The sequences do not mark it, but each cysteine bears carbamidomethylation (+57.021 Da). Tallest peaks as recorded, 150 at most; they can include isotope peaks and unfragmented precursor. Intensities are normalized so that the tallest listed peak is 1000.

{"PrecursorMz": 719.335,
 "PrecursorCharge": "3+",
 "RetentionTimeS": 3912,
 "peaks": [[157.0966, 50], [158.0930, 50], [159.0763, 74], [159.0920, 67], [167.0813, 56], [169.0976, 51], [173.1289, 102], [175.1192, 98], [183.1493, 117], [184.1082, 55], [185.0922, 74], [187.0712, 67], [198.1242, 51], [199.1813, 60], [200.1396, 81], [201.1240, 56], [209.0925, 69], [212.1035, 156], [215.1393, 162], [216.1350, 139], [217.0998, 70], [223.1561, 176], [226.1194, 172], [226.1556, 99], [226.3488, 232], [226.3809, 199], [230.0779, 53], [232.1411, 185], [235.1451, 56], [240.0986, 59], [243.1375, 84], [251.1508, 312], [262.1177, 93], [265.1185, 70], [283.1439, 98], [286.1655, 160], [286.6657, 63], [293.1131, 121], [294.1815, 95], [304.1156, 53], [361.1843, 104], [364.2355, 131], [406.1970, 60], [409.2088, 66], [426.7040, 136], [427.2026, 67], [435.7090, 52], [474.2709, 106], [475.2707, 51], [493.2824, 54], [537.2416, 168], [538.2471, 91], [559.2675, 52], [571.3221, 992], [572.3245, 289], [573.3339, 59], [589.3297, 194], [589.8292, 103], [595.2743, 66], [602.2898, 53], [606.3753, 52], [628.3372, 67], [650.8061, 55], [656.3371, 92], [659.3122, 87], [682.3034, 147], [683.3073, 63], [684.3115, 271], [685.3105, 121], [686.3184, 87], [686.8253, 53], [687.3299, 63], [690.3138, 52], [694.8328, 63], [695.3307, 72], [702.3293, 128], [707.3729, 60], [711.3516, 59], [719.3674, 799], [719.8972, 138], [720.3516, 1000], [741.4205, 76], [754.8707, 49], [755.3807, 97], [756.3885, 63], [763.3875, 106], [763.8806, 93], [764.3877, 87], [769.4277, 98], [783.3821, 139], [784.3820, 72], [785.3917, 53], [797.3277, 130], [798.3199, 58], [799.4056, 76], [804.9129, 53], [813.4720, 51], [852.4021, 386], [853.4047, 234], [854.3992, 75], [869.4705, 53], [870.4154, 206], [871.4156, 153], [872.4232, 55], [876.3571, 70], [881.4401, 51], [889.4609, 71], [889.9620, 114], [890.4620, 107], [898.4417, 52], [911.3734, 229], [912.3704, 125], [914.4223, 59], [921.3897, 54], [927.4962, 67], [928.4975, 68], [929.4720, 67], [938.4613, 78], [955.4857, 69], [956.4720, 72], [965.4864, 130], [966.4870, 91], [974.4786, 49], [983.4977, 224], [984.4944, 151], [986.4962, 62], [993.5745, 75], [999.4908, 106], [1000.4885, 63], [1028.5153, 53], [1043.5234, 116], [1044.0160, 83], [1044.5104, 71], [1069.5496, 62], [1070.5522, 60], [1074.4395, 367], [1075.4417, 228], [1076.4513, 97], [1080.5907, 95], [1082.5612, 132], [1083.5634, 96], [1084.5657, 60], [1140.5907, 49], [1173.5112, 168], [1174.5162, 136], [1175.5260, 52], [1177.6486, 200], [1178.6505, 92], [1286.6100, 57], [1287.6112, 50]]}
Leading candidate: HLGNDFVSIVYNDSGEDFK (0.99)
Molecular formula: C96H138N24O33
Matched intensity: 33%
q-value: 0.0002
Source protein: Tuberin (TSC2, P49815)
Protein positions: 1640-1658
Neutral mass: 2154.983 Da
Order not fixed by the main ion series: H1-L2, G3-D5, G15-E16, F18-K19
Peak labels: 223.1561 = a2+, 251.1508 = b2+, 294.1815 = y2+, 409.2088 = y3+, 426.7040 = b8-H2O++, 427.2026 = b8-H2O++ isotope, 435.7090 = b8++, 537.2416 = b5+, 538.2471 = b5+ isotope, 595.2743 = y5+, 682.3034 = y6+, 683.3073 = y6+ isotope, 684.3115 = b6+, 685.3105 = b6+ isotope, 686.3184 = b6+ 2nd isotope, 755.3807 = a7+, 756.3885 = a7+ isotope, 783.3821 = b7+, 784.3820 = b7+ isotope, 785.3917 = b7+ 2nd isotope, 797.3277 = y7+, 852.4021 = b8-H2O+, 853.4047 = b8-H2O+ isotope, 870.4154 = b8+, 871.4156 = b8+ isotope, 872.4232 = b8+ 2nd isotope, 911.3734 = y8+, 912.3704 = y8+ isotope, 965.4864 = b9-H2O+, 966.4870 = b9-H2O+ isotope, 983.4977 = b9+, 984.4944 = b9+ isotope, 1074.4395 = y9+, 1075.4417 = y9+ isotope, 1076.4513 = y9+ 2nd isotope, 1082.5612 = b10+, 1083.5634 = b10+ isotope, 1084.5657 = b10+ 2nd isotope, 1173.5112 = y10+, 1174.5162 = y10+ isotope, 1175.5260 = y10+ 2nd isotope

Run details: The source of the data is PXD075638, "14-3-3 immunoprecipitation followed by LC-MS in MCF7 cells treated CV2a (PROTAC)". The sample under study is from Homo sapiens. Sample conditions: strain: MCF7; material: cells; extract: pan-14-3-3 immunoprecipitation. Digestion of the proteins employed trypsin. Spectra from Orbitrap Exploris 480, fragmentation method HCD.